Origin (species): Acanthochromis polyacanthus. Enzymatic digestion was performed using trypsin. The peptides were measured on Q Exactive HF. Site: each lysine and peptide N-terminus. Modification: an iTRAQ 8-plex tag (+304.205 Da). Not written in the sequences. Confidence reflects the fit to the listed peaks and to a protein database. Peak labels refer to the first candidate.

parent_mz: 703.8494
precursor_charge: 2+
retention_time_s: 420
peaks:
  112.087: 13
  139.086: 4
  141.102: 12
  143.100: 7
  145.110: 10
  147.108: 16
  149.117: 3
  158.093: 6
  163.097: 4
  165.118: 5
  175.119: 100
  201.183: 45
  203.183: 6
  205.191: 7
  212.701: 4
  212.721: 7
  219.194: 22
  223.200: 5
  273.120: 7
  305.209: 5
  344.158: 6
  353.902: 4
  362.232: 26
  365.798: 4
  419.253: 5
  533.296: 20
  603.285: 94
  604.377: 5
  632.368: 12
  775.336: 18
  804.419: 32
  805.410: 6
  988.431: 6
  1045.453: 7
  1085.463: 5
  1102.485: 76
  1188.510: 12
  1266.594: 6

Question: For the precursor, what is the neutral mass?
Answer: The calculation (m/z − 1.00728) × 2 returns 1405.684 Da.

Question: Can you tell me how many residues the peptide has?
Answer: Its length is 13 residues.

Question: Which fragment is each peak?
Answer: y1+ at 175.119, y7+ at 603.285, b6+ at 804.419, b1+ at 362.232, b3+ at 533.296, y9+ at 775.336, R-NH3 immonium at 112.087, b4+ at 632.368, y2-NH3+ at 273.120, y12+ at 1045.453, y1-NH3+ at 158.093, y3-NH3+ at 344.158, y11+ at 988.431, b2+ at 419.253

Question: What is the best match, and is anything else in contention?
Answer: GGNVGDGGGAADR, 99%

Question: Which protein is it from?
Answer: Transitional endoplasmic reticulum ATPase (A0A3Q1EVW8), residues 587 to 599.

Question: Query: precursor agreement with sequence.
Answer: Compared with the calculated m/z (703.8499), the error amounts to -0.7 ppm.

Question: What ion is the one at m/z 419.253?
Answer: m/z 419.253 is due to b2+, that is, the first 2 residues (GG), charge 1+.

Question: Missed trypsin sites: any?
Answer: No.